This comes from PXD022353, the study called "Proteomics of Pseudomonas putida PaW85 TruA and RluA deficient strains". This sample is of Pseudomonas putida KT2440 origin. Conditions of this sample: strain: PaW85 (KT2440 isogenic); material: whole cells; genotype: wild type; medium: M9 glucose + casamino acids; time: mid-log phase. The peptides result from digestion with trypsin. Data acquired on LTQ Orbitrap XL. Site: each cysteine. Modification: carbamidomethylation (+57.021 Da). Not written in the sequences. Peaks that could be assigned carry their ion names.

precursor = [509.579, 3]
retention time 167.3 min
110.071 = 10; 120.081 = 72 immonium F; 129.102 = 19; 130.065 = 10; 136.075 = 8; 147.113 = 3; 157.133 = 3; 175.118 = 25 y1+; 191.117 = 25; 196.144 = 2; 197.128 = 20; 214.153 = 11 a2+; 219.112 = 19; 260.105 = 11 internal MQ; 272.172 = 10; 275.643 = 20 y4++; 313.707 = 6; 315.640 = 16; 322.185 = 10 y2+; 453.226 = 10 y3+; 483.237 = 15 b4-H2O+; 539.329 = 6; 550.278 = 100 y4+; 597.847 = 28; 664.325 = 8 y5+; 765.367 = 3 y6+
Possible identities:
* QIMQFNTNPMFR - 0.99
Mods: none
Theoretical neutral mass: 1525.7170 Da
Backbone bonds with an ion: 6 of 11
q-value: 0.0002
Protein's organism: Pseudomonas putida